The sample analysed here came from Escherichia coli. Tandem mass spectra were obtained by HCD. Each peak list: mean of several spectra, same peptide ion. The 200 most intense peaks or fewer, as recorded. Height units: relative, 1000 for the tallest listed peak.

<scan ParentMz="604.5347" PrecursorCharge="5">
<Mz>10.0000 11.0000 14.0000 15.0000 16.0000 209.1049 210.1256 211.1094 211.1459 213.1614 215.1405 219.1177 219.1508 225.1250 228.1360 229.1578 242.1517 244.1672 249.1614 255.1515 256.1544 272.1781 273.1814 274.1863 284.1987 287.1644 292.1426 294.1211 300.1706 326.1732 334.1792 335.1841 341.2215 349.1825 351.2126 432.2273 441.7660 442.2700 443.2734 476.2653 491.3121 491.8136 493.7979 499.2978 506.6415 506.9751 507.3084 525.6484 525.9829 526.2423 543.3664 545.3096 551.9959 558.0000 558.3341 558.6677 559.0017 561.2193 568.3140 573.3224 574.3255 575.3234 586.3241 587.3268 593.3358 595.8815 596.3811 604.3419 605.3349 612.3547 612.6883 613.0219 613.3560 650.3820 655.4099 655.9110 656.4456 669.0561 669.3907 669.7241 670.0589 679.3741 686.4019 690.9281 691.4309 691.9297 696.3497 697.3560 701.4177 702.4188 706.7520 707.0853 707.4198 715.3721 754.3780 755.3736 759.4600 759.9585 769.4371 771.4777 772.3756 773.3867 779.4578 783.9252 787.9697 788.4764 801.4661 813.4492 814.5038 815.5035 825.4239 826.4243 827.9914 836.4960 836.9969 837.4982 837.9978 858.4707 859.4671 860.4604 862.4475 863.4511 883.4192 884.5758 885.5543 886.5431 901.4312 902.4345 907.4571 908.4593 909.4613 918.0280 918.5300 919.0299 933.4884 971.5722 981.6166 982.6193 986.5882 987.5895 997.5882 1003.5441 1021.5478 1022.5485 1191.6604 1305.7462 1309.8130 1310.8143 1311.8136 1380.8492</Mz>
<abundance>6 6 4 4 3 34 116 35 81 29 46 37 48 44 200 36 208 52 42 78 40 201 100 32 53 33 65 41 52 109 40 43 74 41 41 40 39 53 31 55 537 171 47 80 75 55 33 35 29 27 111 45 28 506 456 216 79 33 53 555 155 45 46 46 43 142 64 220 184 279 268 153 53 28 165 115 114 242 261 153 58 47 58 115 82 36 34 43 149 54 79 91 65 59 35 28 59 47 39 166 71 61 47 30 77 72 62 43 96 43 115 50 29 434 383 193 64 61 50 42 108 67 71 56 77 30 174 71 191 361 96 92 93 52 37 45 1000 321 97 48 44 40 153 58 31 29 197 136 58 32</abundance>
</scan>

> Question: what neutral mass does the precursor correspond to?
The calculation (m/z − 1.00728) × 5 returns 3017.637 Da.

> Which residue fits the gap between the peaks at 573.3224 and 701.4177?
The spacing comes out at 128.0953. That corresponds to lysine (K), residue mass 128.0950.

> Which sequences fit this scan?
IQVTGSEGELGIYPGHAPLLTAIKPGMIR
P(correct): 0.99

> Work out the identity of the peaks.
m/z 210.1256: y3²⁺
m/z 476.2653: y4
m/z 573.3224: y5
m/z 287.1644: y5²⁺
m/z 701.4177: y6
m/z 351.2126: y6²⁺
m/z 814.5038: y7
m/z 986.5882: y9
m/z 493.7979: y9²⁺
m/z 1309.8130: y12
m/z 655.4099: y12²⁺
m/z 1380.8492: y13
m/z 690.9281: y13²⁺
m/z 759.4600: y14²⁺
m/z 506.6415: y14³⁺
m/z 787.9697: y15²⁺
m/z 525.6484: y15³⁺
m/z 836.4960: y16²⁺
m/z 558.0000: y16³⁺
m/z 918.0280: y17²⁺
m/z 612.3547: y17³⁺
m/z 669.0561: y19³⁺
m/z 706.7520: y20³⁺
m/z 242.1517: b2
m/z 341.2215: b3
m/z 442.2700: b4
m/z 586.3241: b6
m/z 715.3721: b7
m/z 901.4312: b9
m/z 779.4578: y15-NH3²⁺
m/z 225.1250: b2-NH3
m/z 568.3140: b6-H2O
m/z 697.3560: b7-H2O
m/z 754.3780: b8-H2O
m/z 883.4192: b9-H2O
m/z 558.3341: a6
m/z 209.1049: int HA
m/z 211.1459: int PL
m/z 215.1405: int LT
m/z 228.1360: int QV
m/z 284.1987: int LGI
m/z 292.1426: int PGH
m/z 334.1792: int GIY
m/z 443.2734: b4 13C
m/z 506.9751: y14³⁺ 13C
m/z 507.3084: y14³⁺ 13C2
m/z 525.9829: y15³⁺ 13C
m/z 574.3255: y5 13C
m/z 575.3234: y5 13C2
m/z 612.6883: y17³⁺ 13C
m/z 613.0219: y17³⁺ 13C2
m/z 613.3560: y17³⁺ 13C3
m/z 655.9110: y12²⁺ 13C
m/z 669.3907: y19³⁺ 13C
m/z 669.7241: y19³⁺ 13C2
m/z 670.0589: y19³⁺ 13C3
m/z 691.4309: y13²⁺ 13C
m/z 691.9297: y13²⁺ 13C2
m/z 702.4188: y6 13C
m/z 707.0853: y20³⁺ 13C
m/z 707.4198: y20³⁺ 13C2
m/z 755.3736: b8-H2O 13C
m/z 759.9585: y14²⁺ 13C
m/z 788.4764: y15²⁺ 13C
m/z 815.5035: y7 13C
m/z 836.9969: y16²⁺ 13C
m/z 837.4982: y16²⁺ 13C2
m/z 837.9978: y16²⁺ 13C3
m/z 902.4345: b9 13C
m/z 918.5300: y17²⁺ 13C
m/z 919.0299: y17²⁺ 13C2
m/z 987.5895: y9 13C
m/z 1310.8143: y12 13C
m/z 1311.8136: y12 13C2

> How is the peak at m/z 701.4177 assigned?
The signal at m/z 701.4177 corresponds to y6, namely the last 6 residues (KPGMIR), charge 1+.

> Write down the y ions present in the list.
y3, y4, y5, y6, y7, y9, y12, y13, y14, y15, y16, y17, y19 and y20.

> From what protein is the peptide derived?
ATP synthase epsilon chain (atpC, P0A6E6), residues 24 to 52.

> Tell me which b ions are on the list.
b2, b3, b4, b6, b7 and b9.